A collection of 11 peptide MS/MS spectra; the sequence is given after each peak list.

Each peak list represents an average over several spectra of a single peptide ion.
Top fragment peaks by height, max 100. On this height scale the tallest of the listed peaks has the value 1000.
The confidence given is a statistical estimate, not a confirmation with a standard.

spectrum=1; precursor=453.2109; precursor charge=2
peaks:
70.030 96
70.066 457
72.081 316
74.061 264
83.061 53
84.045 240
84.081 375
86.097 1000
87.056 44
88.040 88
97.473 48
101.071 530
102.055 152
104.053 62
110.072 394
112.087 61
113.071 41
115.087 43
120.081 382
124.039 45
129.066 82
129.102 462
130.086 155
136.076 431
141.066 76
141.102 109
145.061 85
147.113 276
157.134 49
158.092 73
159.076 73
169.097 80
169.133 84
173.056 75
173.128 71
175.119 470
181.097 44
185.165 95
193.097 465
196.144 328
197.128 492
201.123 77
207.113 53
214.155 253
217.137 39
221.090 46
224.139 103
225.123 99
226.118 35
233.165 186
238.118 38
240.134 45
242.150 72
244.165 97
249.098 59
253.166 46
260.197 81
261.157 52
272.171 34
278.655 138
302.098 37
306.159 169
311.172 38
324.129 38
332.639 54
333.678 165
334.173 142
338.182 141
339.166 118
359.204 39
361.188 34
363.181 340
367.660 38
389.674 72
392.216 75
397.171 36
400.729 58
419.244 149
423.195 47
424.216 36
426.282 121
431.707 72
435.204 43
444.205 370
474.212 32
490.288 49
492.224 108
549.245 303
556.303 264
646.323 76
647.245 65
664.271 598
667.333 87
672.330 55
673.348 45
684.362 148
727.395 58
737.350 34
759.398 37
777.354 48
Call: QLN[Deamidated]GEGMR [0.99]
PTMs: deamidation on N3 | From protein: Selenocysteine-specific elongation factor (selB, P14081)
Assignments: imm E-H2O (84.045), imm L/I (86.097), a1 (101.071), imm E (102.055), imm M (104.053), imm R-NH3 (112.087), y1-NH3 (158.092), y1 (175.119), a2 (214.155), b2-H2O (224.139), b2-NH3 (225.123), b2 (242.150), N[Deamidated]GE internal (302.098), y2 (306.159), y6-NH3^2 (324.129), y6^2 (332.639), b3-H2O (339.166), y3 (363.181), b4-NH3 (397.171), parent-H2O^2 (444.205), y4-H2O (474.212), y4 (492.224), y5 (549.245), y6-NH3 (647.245), y6 (664.271), y7 (777.354)

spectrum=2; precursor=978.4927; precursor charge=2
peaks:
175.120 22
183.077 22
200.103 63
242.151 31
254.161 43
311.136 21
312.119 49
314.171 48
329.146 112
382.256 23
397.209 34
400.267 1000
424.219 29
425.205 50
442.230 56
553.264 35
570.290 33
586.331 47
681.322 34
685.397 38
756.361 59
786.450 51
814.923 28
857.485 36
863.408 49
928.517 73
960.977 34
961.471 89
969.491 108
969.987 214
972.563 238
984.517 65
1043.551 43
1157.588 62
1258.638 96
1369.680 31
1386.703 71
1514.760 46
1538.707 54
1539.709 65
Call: QAELQQTNDAATVADPRK [0.99]
PTMs: none | From protein: Ion-translocating oxidoreductase complex subunit C (rsxC, P77611)
Assignments: b2-NH3 (183.077), b2 (200.103), LQ internal (242.151), PR internal (254.161), b3-H2O (311.136), b3-NH3 (312.119), AEL internal (314.171), b3 (329.146), y3-H2O (382.256), y3 (400.267), b4-H2O (424.219), b4-NH3 (425.205), b4 (442.230), b5-NH3 (553.264), b5 (570.290), y5 (586.331), b6-NH3 (681.322), y6 (685.397), y7 (786.450), y8 (857.485), y9 (928.517), parent-H2O^2 (969.491), parent-NH3^2 (969.987), y10 (1043.551), y11 (1157.588), y12 (1258.638), y13-NH3 (1369.680), y13 (1386.703), y14 (1514.760), b15-H2O (1538.707), b15-NH3 (1539.709)

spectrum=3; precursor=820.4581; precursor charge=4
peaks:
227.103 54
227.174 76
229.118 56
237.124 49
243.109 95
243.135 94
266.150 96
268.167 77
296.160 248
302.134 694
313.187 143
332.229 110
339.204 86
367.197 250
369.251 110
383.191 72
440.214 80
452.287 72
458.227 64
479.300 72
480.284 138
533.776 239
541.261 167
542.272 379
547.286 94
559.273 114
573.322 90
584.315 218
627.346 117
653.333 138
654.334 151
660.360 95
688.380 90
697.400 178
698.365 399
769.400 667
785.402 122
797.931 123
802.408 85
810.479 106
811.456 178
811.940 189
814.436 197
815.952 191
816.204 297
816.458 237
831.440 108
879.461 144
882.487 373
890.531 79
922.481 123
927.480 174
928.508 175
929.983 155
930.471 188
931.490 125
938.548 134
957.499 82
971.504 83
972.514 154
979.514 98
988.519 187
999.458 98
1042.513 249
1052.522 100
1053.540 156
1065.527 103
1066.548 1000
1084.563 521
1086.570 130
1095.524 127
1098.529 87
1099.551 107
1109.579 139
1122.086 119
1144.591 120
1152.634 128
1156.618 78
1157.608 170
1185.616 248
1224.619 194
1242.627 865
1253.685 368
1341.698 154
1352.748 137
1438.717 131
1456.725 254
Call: QALAILQGLKADVVTYNQVTDVQILHDKGK [0.99]
PTMs: none | From protein: Thiosulfate-binding protein (cysP, P16700)
Assignments: b3-NH3 (296.160), b3 (313.187), y3 (332.229), b4-NH3 (367.197), ALAI internal (369.251), b5-H2O (479.300), b5-NH3 (480.284), y5 (584.315), y11^2 (627.346), y6 (697.400), y14^2 (797.931), y7 (810.479), parent-H2O^4 (815.952), parent-NH3^4 (816.204), parent-NH3^4 M+1 (816.458), y15^2 (879.461), y16^2 (929.983), y16^2 M+1 (930.471), y8 (938.548), y17^2 (979.514), y19^2 (1086.570), y20^2 (1122.086), y10 (1152.634), y11 (1253.685), y12 (1352.748)

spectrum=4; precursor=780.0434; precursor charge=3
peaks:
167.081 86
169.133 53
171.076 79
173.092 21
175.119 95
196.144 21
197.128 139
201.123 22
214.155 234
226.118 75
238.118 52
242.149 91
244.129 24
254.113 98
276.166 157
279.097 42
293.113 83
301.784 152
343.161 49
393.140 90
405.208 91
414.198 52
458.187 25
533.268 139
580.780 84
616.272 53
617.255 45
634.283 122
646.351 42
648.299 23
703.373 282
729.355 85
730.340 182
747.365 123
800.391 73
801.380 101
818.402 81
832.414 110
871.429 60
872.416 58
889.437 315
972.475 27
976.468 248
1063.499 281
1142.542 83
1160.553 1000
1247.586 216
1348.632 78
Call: QIYDNIAATTSPSSGEGLQETR [0.99]
PTMs: none | From protein: Phosphotransferase RcsD (rcsD, P39838)
Assignments: AT internal (173.092), y1 (175.119), a2 (214.155), AAT-H2O internal (226.118), b2 (242.149), AAT internal (244.129), y2 (276.166), YD internal (279.097), DNI internal (343.161), YDN internal (393.140), b3 (405.208), DNIA internal (414.198), PSSGE internal (458.187), y4 (533.268), y11^2 (580.780), b5-H2O (616.272), b5-NH3 (617.255), b5 (634.283), y5 (646.351), y6 (703.373), b6-H2O (729.355), b6-NH3 (730.340), b6 (747.365), b7-H2O (800.391), b7-NH3 (801.380), b7 (818.402), y7 (832.414), b8-H2O (871.429), b8-NH3 (872.416), b8 (889.437), b9-H2O (972.475), y9 (976.468), y10 (1063.499), y11-H2O (1142.542), y11 (1160.553), y12 (1247.586), y13 (1348.632)

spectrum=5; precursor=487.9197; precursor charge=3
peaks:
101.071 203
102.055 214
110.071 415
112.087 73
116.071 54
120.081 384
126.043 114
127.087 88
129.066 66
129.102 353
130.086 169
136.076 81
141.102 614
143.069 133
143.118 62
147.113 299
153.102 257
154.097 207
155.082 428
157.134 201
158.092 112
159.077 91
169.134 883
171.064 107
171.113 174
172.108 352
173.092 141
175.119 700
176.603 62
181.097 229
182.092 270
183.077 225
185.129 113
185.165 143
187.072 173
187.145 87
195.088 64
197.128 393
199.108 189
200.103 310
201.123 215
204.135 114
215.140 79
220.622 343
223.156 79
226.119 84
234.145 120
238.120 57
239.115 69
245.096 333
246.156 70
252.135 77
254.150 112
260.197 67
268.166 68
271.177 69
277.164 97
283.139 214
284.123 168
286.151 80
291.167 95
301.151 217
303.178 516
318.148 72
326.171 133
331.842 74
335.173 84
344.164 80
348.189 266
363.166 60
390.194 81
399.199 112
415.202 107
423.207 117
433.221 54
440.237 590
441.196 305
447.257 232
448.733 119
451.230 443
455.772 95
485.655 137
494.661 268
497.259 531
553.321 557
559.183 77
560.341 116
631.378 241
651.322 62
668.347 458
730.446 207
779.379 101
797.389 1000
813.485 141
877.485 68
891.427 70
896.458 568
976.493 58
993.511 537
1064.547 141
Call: QATPAPVEDIHGAR [0.99]
PTMs: none | From protein: Aconitate hydratase A (acnA, P25516)
Assignments: a1 (101.071), imm E (102.055), imm H (110.071), imm R-NH3 (112.087), GA internal (129.066), AT-H2O internal (155.082), y1-NH3 (158.092), PV-CO internal (169.134), TP-CO internal (171.113), a2 (172.108), AT internal (173.092), y1 (175.119), TP-H2O internal (181.097), b2-H2O (182.092), b2-NH3 (183.077), HG internal (195.088), PV internal (197.128), TP internal (199.108), b2 (200.103), y4^2 (220.622), y2 (246.156), APV internal (268.166), y5^2 (277.164), b3-H2O (283.139), b3-NH3 (284.123), y3-NH3 (286.151), b3 (301.151), y3 (303.178), PVE internal (326.171), y7-H2O^2 (390.194), y7^2 (399.199), y4-NH3 (423.207), y4 (440.237), PVED internal (441.196), y8^2 (448.733), b5-H2O (451.230), y9^2 (497.259), y5 (553.321), y6-NH3 (651.322), y6 (668.347), y7-H2O (779.379), y7 (797.389), b9-H2O (891.427), y8 (896.458), y9-NH3 (976.493), y9 (993.511), y10 (1064.547)

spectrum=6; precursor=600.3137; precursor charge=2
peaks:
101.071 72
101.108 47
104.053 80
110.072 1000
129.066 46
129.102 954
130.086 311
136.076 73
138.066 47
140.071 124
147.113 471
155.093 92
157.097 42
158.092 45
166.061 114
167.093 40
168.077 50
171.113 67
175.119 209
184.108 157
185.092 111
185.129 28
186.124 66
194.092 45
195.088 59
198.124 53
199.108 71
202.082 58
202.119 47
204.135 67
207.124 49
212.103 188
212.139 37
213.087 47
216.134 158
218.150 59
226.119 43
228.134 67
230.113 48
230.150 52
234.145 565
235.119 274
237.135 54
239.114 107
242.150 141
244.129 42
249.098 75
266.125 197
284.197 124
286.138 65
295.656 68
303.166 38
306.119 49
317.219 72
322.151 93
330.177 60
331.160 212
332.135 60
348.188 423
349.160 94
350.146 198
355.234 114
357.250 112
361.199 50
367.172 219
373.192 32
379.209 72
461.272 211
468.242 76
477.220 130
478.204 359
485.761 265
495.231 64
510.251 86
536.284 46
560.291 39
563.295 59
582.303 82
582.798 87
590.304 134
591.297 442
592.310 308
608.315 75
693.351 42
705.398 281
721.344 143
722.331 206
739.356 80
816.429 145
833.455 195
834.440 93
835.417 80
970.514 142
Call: QTHQLMINSK [0.99]
PTMs: none | From protein: Multidrug export protein EmrA (emrA, P27303)
Assignments: a1 (101.071), imm K (101.108), imm M (104.053), imm H (110.072), y1-H2O (129.102), y1-NH3 (130.086), y1 (147.113), NS internal (202.082), a2 (202.119), b2-H2O (212.103), b2-NH3 (213.087), y2-H2O (216.134), IN internal (228.134), b2 (230.113), y2 (234.145), TH internal (239.114), QL internal (242.150), HQ internal (266.125), b5-H2O^2 (295.656), y3-H2O (330.177), y3-NH3 (331.160), y3 (348.188), b3-H2O (349.160), b3-NH3 (350.146), b3 (367.172), QLM internal (373.192), HQL internal (379.209), y4 (461.272), b4-H2O (477.220), b4-NH3 (478.204), y8^2 (485.761), b4 (495.231), HQLM internal (510.251), y9^2 (536.284), b5-H2O (590.304), y5 (592.310), b5 (608.315), y6 (705.398), b6-H2O (721.344), b6-NH3 (722.331), b6 (739.356), y7-NH3 (816.429), y7 (833.455), b7-NH3 (835.417), y8 (970.514)

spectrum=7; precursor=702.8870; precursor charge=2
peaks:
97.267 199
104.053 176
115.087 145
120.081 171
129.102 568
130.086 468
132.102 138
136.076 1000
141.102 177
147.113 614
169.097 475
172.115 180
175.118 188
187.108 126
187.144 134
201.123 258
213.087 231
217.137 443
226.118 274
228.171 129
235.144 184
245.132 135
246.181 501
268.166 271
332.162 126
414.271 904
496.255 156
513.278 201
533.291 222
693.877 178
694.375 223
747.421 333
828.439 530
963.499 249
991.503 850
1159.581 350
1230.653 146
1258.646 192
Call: QRIDLAMYPAVK [0.90]
PTMs: none | From protein: Disulfide-bond oxidoreductase YfcG (yfcG, P77526)
Assignments: imm M (104.053), y1-H2O (129.102), y1-NH3 (130.086), imm Y (136.076), PA-CO internal (141.102), y1 (147.113), PA internal (169.097), y2-H2O (228.171), y2 (246.181), PAV internal (268.166), YPA internal (332.162), y4 (414.271), b8^2 (496.255), b4 (513.278), parent-H2O^2 (693.877), parent-NH3^2 (694.375), b7 (828.439), a8 (963.499), b8 (991.503)

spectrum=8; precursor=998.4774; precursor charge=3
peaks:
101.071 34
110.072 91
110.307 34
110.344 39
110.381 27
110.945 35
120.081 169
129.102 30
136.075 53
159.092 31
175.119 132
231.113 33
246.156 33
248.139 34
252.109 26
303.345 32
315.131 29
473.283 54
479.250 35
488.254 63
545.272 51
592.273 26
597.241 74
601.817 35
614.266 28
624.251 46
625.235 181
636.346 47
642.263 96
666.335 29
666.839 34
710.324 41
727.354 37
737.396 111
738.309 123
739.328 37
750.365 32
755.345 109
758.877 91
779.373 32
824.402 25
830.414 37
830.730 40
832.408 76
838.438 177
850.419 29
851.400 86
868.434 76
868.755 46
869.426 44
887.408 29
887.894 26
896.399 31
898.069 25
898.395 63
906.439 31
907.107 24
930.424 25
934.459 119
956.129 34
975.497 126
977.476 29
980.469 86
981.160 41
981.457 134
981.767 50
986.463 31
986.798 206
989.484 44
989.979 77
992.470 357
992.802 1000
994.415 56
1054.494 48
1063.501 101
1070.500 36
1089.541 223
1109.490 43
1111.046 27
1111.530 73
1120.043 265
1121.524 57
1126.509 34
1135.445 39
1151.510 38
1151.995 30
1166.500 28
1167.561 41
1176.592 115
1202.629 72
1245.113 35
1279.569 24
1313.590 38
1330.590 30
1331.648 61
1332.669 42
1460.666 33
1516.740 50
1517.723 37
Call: QFDNHIIEEGFFGQEINHTTYNLAR [0.99]
PTMs: none
Assignments: a1 (101.071), imm H (110.072), imm F (120.081), imm Y (136.075), y1 (175.119), y2 (246.156), a2 (248.139), NH internal (252.109), GQE internal (315.131), y4 (473.283), y8-H2O^2 (479.250), y8^2 (488.254), y9^2 (545.272), b10^2 (592.273), y10^2 (601.817), a5 (614.266), b5-H2O (624.251), b5-NH3 (625.235), y5 (636.346), b5 (642.263), y11^2 (666.335), y11^2 M+1 (666.839), a6 (727.354), y6 (737.396), b6-NH3 (738.309), y13-NH3^2 (750.365), b6 (755.345), y13^2 (758.877), y14^2 (832.408), y7 (838.438), b7-H2O (850.419), b7-NH3 (851.400), b7 (868.434), b7 M+1 (869.426), b15-H2O^2 (887.408), b15-NH3^2 (887.894), b15^2 (896.399), y16^2 (934.459), y8 (975.497), y17-H2O^2 (989.979), parent-H2O^3 (992.470), parent-NH3^3 (992.802), y18-H2O^2 (1054.494), y18^2 (1063.501), y9 (1089.541), b9-NH3 (1109.490), y19-H2O^2 (1111.046), y19-NH3^2 (1111.530), y19^2 (1120.043), b9 (1126.509), b10-NH3 (1166.500), y20-H2O^2 (1167.561), y20^2 (1176.592), y10 (1202.629), y21^2 (1245.113), b11-NH3 (1313.590), b11 (1330.590), b12-NH3 (1460.666), y13 (1516.740), y13 M+1 (1517.723)

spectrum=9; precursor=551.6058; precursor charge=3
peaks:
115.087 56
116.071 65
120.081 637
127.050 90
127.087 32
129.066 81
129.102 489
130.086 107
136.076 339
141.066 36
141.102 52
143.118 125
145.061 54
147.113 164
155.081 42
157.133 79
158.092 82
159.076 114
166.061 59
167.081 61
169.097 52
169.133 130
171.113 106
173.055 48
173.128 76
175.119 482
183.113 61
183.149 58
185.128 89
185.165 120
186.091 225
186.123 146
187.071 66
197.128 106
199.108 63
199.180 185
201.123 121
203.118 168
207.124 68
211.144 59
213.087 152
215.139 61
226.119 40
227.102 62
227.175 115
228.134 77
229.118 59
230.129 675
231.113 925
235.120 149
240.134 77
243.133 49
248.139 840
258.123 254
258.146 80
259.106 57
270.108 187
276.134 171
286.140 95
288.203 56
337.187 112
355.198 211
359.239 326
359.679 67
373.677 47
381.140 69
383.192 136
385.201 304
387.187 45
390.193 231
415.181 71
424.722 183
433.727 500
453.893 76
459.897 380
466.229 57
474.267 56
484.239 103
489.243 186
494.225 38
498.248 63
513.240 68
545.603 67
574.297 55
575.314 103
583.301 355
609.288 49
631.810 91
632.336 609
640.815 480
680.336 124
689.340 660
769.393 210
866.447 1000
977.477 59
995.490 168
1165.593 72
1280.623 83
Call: QFPN[Deamidated]GIEPHGTDALR [0.99]
PTMs: deamidation on N4 | From protein: Valine--tRNA ligase (valS, P07118)
Assignments: imm F (120.081), GT-H2O internal (141.066), GI-CO internal (143.118), N[Deamidated]G-CO internal (145.061), AL-CO internal (157.133), y1-NH3 (158.092), GT internal (159.076), GI internal (171.113), N[Deamidated]G internal (173.055), y1 (175.119), AL internal (185.128), DA internal (187.071), EP-CO internal (199.108), PH-CO internal (207.124), PN[Deamidated] internal (213.087), IE-CO internal (215.139), EP internal (227.102), PH internal (235.120), IE internal (243.133), a2 (248.139), b2-H2O (258.123), b2-NH3 (259.106), PN[Deamidated]G internal (270.108), b2 (276.134), N[Deamidated]GI internal (286.140), y2 (288.203), y3 (359.239), PN[Deamidated]GI internal (383.192), y7^2 (385.201), N[Deamidated]GIE internal (415.181), y8-H2O^2 (424.722), y8^2 (433.727), y13^3 (459.897), y4 (474.267), y9-H2O^2 (489.243), y9^2 (498.248), parent-H2O^3 (545.603), y11-H2O^2 (574.297), y5 (575.314), y11^2 (583.301), PN[Deamidated]GIEP internal (609.288), y12-H2O^2 (631.810), y6 (632.336), y12^2 (640.815), y13-H2O^2 (680.336), y13^2 (689.340), y7 (769.393), y8 (866.447), y9-H2O (977.477), y9 (995.490), y11 (1165.593), y12 (1280.623)

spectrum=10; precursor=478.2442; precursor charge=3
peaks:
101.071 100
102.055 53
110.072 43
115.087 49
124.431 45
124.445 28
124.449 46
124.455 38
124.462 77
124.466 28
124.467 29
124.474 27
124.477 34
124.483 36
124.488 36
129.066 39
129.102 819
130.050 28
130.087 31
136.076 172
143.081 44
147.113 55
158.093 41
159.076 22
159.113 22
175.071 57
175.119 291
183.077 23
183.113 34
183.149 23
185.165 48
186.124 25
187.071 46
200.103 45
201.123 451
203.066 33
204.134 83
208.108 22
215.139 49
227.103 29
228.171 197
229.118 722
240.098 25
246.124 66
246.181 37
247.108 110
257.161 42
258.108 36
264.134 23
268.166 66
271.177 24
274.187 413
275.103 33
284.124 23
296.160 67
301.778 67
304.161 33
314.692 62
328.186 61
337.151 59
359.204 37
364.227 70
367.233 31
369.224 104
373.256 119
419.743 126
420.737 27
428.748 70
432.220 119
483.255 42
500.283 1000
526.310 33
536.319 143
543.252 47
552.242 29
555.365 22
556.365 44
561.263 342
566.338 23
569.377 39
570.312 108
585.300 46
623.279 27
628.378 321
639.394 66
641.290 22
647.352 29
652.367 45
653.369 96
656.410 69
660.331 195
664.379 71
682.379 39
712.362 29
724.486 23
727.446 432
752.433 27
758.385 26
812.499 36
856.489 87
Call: QPQESAQQYVVR [0.99]
PTMs: none | From protein: dTTP/UTP pyrophosphatase (yhdE, P25536)
Assignments: a1 (101.071), imm E (102.055), imm Y (136.076), y1-NH3 (158.093), y1 (175.119), b2-H2O (208.108), y2-NH3 (257.161), y2 (274.187), b3-NH3 (337.151), y3 (373.256), y4 (536.319), b5-H2O (552.242), b6-H2O (623.279), b6 (641.290), y5-NH3 (647.352), y5 (664.379)

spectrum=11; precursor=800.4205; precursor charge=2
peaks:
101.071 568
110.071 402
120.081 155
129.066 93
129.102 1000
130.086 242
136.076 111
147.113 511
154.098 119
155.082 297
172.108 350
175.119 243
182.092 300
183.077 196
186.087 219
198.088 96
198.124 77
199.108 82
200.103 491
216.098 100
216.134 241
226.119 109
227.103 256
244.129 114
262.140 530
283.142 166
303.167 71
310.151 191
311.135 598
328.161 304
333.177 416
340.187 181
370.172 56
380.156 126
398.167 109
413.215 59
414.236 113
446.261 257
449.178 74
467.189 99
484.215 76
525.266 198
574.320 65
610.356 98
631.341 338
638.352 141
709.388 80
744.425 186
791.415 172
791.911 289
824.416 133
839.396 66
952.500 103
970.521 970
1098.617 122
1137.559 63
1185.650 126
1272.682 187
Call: QAQSSKPEIGQLADK [0.99]
PTMs: none | From protein: Copper-exporting P-type ATPase (copA, Q59385)
Assignments: a1 (101.071), y1-H2O (129.102), y1-NH3 (130.086), y1 (147.113), a2 (172.108), b2-H2O (182.092), b2-NH3 (183.077), GQ internal (186.087), QS-H2O internal (198.088), SK-H2O internal (198.124), PE-CO internal (199.108), b2 (200.103), QS internal (216.098), SK internal (216.134), PE internal (227.103), y2-H2O (244.129), y2 (262.140), SSK internal (303.167), b3-H2O (310.151), b3-NH3 (311.135), b3 (328.161), y3 (333.177), PEI internal (340.187), b4-NH3 (398.167), y4 (446.261), b5-H2O (484.215), PEIGQ internal (525.266), y5 (574.320), y6 (631.341), PEIGQL internal (638.352), y7 (744.425), parent-H2O^2 (791.415), parent-NH3^2 (791.911), b8-NH3 (839.396), y9 (970.521), y10 (1098.617), b11-NH3 (1137.559), y11 (1185.650), y12 (1272.682)

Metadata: Origin (species): Escherichia coli. Fragmentation = HCD.